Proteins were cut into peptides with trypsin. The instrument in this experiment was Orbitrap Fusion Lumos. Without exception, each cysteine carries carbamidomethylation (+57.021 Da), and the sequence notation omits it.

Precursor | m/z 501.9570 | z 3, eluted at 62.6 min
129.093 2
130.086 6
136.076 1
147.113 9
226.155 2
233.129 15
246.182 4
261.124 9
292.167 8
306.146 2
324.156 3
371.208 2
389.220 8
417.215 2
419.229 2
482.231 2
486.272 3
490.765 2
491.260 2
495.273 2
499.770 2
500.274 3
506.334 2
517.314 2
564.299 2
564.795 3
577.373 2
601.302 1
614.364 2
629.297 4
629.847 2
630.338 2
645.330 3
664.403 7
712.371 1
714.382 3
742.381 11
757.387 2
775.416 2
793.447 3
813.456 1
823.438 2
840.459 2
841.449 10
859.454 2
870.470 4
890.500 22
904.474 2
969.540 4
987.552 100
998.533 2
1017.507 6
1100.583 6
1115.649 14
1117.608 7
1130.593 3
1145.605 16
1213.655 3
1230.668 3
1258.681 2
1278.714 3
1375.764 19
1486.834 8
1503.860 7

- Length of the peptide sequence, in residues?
  13 residues long.

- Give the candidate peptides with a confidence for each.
  KPYKPPESAFLVK
Confidence: firm

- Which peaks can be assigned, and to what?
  {"130.09": "y1-NH3", "136.08": "immonium Y", "147.11": "y1", "226.16": "b2", "233.13": "PY-CO internal", "246.18": "y2", "261.12": "PY internal", "292.17": "YK internal", "306.15": "SAF internal", "324.16": "PPE internal", "371.21": "b3-H2O", "389.22": "b3", "419.23": "SAFL internal", "486.27": "PYKP internal", "490.77": "b9-H2O(2+)", "491.26": "b9-NH3(2+)", "499.77": "b9(2+)", "506.33": "y4", "517.31": "b4", "564.30": "b10-H2O(2+)", "564.80": "b10-NH3(2+)", "577.37": "y5", "614.36": "b5", "629.30": "PPESAF internal", "629.85": "b11(2+)", "664.40": "y6", "712.37": "PYKPPE internal", "793.45": "y7", "823.44": "b7-NH3", "840.46": "b7", "890.50": "y8", "969.54": "y9-H2O", "987.55": "y9", "998.53": "b9", "1115.65": "y10", "1117.61": "a10", "1145.61": "b10", "1258.68": "b11", "1278.71": "y11", "1375.76": "y12", "1503.86": "p"}

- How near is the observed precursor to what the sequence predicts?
  Theoretical m/z 501.9572; mass error -0.4 ppm.